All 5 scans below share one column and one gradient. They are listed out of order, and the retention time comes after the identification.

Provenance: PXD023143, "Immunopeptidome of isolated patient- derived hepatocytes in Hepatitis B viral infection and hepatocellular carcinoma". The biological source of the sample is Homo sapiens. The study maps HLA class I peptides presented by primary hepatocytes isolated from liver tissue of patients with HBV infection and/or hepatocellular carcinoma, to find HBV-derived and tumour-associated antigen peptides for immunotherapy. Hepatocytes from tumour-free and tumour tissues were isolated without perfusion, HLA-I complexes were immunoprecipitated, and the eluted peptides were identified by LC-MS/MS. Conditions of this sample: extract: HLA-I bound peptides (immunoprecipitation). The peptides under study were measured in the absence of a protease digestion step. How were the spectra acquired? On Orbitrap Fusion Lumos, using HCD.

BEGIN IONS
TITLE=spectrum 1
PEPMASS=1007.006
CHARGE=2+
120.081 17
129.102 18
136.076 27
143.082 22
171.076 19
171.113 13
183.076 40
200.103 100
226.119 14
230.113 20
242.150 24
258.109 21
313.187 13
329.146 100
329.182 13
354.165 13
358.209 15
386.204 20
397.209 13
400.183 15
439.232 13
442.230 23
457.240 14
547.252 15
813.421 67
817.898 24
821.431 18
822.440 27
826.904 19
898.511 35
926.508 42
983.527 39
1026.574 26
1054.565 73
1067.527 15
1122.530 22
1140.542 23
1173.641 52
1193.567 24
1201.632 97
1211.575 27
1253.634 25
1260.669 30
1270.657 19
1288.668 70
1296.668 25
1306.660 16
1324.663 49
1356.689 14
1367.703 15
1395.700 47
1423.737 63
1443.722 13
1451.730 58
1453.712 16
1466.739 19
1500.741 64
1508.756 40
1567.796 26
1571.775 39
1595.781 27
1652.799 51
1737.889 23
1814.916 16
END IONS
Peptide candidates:
- AQELAGSRIGAFSYGSGLAAS	almost certain, 99%
Interpreted peaks:
1356.689	y14
1443.722	y15
1500.741	y16
1571.775	y17
200.103	b2
329.146	b3
442.230	b4
813.421	b8
926.508	b9
983.527	b10
1054.565	b11
1201.632	b12
1288.668	b13
1451.730	b14
1508.756	b15
1595.781	b16
1652.799	b17
826.904	b17²⁺
230.113	y3-H2O
183.076	b2-NH3
1270.657	b13-H2O
817.898	b17-H2O²⁺
898.511	a9
1026.574	a11
1173.641	a12
1260.669	a13
1423.737	a14
1567.796	a16
143.082	AA internal
171.113	IG internal
242.150	LAG internal
258.109	QE internal
313.187	GLAA internal
329.182	LAGS internal
120.081	imm(F)
136.076	imm(Y)
RT: 66.8 min

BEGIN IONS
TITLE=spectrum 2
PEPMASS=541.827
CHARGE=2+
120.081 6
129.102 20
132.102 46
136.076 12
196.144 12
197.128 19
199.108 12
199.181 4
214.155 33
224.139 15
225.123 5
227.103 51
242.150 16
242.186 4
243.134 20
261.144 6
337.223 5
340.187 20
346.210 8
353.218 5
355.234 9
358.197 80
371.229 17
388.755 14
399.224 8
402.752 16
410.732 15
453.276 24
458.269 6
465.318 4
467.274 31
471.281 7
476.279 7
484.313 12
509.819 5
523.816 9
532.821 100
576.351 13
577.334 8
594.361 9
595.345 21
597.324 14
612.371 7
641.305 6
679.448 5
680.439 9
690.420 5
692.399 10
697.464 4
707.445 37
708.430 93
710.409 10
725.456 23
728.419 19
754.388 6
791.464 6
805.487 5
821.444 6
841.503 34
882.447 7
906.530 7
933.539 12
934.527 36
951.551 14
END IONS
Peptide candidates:
- QLIKELPEL	almost certain, 99%
Interpreted peaks:
132.102	y1
261.144	y2
358.197	y3
471.281	y4
728.419	y6
841.503	y7
242.150	b2
355.234	b3
612.371	b5
725.456	b6
951.551	b8
476.279	b8²⁺
243.134	y2-H2O
340.187	y3-H2O
710.409	y6-H2O
224.139	b2-H2O
225.123	b2-NH3
337.223	b3-H2O
465.318	b4-H2O
594.361	b5-H2O
595.345	b5-NH3
707.445	b6-H2O
708.430	b6-NH3
805.487	b7-NH3
402.752	b7-H2O²⁺
933.539	b8-H2O
934.527	b8-NH3
467.274	b8-H2O²⁺
214.155	a2
697.464	a6
532.821	p-H2O²⁺
199.108	PE-CO internal
227.103	PE internal
242.186	IK internal
353.218	IKE-H2O internal
371.229	IKE internal
484.313	LIKE internal
RT: 71.3 min

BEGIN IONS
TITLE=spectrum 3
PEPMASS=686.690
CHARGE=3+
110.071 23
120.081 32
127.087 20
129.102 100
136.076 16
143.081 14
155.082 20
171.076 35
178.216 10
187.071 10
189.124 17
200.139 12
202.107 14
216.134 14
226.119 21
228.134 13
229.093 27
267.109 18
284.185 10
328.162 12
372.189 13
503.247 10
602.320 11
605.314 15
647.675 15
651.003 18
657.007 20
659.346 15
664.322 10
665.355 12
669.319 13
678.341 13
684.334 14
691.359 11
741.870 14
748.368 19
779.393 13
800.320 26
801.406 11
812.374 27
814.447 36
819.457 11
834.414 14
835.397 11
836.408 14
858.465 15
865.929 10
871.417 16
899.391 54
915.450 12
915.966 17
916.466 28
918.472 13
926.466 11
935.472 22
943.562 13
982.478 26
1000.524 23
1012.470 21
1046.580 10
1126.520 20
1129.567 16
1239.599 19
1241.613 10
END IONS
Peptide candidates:
- HEM(ox)IESGVINLKDATSKVA	almost certain, 99%
Interpreted peaks:
189.124	y2
691.359	y7
819.457	y8
1046.580	y10
267.109	b2
800.320	b7
899.391	b8
1012.470	b9
1126.520	b10
1239.599	b11
741.870	b13²⁺
871.417	b16²⁺
935.472	b17²⁺
814.447	y16-NH3²⁺
835.397	b8-CH4SO
926.466	b17-H2O²⁺
665.355	p-CH4SO³⁺
110.071	imm(H)
RT: 54.0 min

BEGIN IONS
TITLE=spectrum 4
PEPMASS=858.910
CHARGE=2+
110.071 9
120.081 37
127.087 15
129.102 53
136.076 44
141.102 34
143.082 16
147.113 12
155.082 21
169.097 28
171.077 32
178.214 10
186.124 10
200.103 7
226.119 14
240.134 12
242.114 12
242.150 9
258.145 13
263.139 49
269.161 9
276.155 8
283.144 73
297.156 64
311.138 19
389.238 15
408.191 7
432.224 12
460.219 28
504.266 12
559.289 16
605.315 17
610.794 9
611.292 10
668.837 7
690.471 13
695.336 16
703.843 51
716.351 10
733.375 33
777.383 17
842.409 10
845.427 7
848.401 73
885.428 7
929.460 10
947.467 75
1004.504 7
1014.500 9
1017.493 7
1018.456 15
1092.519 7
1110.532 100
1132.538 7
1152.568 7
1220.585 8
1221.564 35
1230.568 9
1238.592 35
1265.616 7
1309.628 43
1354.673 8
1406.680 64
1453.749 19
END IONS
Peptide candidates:
- YFPAQYVDQTDLEK	almost certain, 99%
Interpreted peaks:
147.113	y1
276.155	y2
389.238	y3
504.266	y4
605.315	y5
733.375	y6
848.401	y7
947.467	y8
1110.532	y9
1238.592	y10
1309.628	y11
1406.680	y12
703.843	y12²⁺
777.383	y13²⁺
311.138	b2
408.191	b3
129.102	y1-H2O
258.145	y2-H2O
716.351	y6-NH3
929.460	y8-H2O
1092.519	y9-H2O
1220.585	y10-H2O
1221.564	y10-NH3
610.794	y10-H2O²⁺
695.336	y12-NH3²⁺
283.144	a2
141.102	PA-CO internal
169.097	PA internal
200.103	AQ internal
263.139	YV internal
297.156	PAQ internal
460.219	PAQY internal
559.289	PAQYV internal
120.081	imm(F)
136.076	imm(Y)
611.292	y10-H2O²⁺ M+1
RT: 63.2 min

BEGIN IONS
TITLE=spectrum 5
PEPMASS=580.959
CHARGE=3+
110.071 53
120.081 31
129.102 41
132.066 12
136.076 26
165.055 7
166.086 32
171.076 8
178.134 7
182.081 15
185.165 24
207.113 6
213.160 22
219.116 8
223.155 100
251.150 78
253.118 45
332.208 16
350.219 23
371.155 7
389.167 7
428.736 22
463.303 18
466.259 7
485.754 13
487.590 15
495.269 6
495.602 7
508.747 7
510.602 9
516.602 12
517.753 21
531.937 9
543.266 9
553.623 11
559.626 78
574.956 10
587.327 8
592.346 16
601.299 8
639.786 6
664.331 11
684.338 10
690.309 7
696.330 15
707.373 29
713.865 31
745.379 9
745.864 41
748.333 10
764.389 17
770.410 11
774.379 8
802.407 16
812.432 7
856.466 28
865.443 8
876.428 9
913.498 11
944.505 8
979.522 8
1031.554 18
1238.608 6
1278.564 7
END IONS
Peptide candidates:
- HIVLEDGTKM(ox)KGYSF	almost certain, 99%
Interpreted peaks:
166.086	y1
253.118	y2
601.299	y5
748.333	y6
876.428	y7
517.753	y9²⁺
1278.564	y11
639.786	y11²⁺
696.330	y12²⁺
745.864	y13²⁺
802.407	y14²⁺
251.150	b2
350.219	b3
463.303	b4
592.346	b5
707.373	b6
764.389	b7
865.443	b8
684.338	y6-CH4SO
812.432	y7-CH4SO
485.754	y9-CH4SO²⁺
508.747	y9-H2O²⁺
664.331	y12-CH4SO²⁺
713.865	y13-CH4SO²⁺
770.410	y14-CH4SO²⁺
332.208	b3-H2O
223.155	a2
559.626	p-CH4SO³⁺
574.956	p-H2O³⁺
185.165	IV-CO internal
213.160	IV internal
110.071	imm(H)
120.081	imm(F)
136.076	imm(Y)
RT: 48.4 min